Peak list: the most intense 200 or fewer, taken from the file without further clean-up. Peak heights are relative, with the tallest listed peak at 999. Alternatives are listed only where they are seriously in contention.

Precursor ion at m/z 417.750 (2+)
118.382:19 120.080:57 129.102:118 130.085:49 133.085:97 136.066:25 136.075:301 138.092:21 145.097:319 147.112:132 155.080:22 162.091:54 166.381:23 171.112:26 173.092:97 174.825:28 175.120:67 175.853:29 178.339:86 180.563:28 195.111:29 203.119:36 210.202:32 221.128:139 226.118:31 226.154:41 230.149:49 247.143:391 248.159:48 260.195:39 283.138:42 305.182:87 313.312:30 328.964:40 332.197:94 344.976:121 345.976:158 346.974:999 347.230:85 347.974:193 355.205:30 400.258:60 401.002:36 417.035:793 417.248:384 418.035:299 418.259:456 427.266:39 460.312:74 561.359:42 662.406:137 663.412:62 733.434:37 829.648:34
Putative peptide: TATTLSLK
P(correct): 0.99
Theoretical neutral mass: 833.4858 Da
Bonds covered: 6 of 7
Stretches of unproven order: T1-A2
Fragment assignments: 147.112 = y1 | 260.195 = y2 | 347.230 = y3 | 460.312 = y4 | 561.359 = y5 | 662.406 = y6 | 173.092 = b2 | 129.102 = y1-H2O | 130.085 = y1-NH3 | 155.080 = b2-H2O | 145.097 = a2 | 663.412 = y6 M+1

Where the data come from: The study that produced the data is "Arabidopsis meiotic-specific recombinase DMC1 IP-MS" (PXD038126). Biological source: Arabidopsis thaliana. Sample conditions: treatment: anti-FLAG immunoprecipitation. Proteins were digested with trypsin. The instrument was Orbitrap Fusion Lumos, and the fragmentation method was HCD.